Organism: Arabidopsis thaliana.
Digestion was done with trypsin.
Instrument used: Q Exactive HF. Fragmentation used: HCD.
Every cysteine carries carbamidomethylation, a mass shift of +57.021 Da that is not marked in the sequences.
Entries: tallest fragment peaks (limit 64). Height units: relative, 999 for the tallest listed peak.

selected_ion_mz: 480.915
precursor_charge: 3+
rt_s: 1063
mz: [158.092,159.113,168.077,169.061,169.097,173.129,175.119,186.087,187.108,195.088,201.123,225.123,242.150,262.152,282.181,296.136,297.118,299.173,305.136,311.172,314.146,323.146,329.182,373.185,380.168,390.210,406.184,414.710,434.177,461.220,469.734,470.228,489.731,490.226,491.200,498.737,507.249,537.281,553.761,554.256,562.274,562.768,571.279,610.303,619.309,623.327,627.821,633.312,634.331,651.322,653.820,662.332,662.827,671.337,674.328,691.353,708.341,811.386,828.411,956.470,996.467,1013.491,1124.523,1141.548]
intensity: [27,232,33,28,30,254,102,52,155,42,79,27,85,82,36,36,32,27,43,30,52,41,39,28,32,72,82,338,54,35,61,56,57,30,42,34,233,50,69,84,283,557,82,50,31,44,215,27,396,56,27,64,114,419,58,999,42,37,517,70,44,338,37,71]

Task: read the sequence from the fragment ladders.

The neutral mass calculated from the precursor m/z 480.915 and charge 3+ is 1439.723 Da.

The y ions, taken from the C-terminus, build up from water plus a proton (19.018):
y1 175.119: +156.101 = R
y2 262.152: +87.033 = S
y3 390.210: +128.058 = Q
y4 537.281: +147.071 = F
y5 634.331: +97.050 = P
y6 691.353: +57.022 = G
y7 828.411: +137.058 = H
y8 956.470: +128.059 = Q
y9 1013.491: +57.021 = G
y10 1141.548: +128.057 = Q
From the final y ion to the full peptide (MH+): 299.18 = possibly L/I + W (order not shown)

These steps get as far as (299.18 Da)QGQHGPFQSR, leaving the gaps open.

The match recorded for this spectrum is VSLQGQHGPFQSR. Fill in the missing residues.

Gap 299.18 -> VSL (299.185)
The peptide's calculated mass is 1439.727 Da.

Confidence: almost certain, 99%
Labelled peaks: 175.12 [y1], 262.15 [y2], 390.21 [y3], 537.28 [y4], 634.33 [y5], 691.35 [y6], 828.41 [y7], 414.71 [y7^2], 956.47 [y8], 1013.49 [y9], 507.25 [y9^2], 1141.55 [y10], 571.28 [y10^2], 627.82 [y11^2], 671.34 [y12^2], 187.11 [b2], 158.09 [y1-17], 373.19 [y3-17], 674.33 [y6-17], 811.39 [y7-17], 469.73 [y8-18^2], 470.23 [y8-17^2], 996.47 [y9-17], 498.74 [y9-17^2], 1124.52 [y10-17], 562.27 [y10-18^2], 562.77 [y10-17^2], 619.31 [y11-17^2], 662.33 [y12-18^2], 662.83 [y12-17^2], 169.10 [b2-18], 282.18 [b3-18], 159.11 [a2], 173.13 [int. SL-28], 186.09 [int. QG], 195.09 [int. HG], 201.12 [int. SL], 242.15 [int. LQ], 299.17 [int. LQG], 311.17 [int. SLQ-18], 314.15 [int. QGQ], 323.15 [int. GQH], 329.18 [int. SLQ], 380.17 [int. GQHG]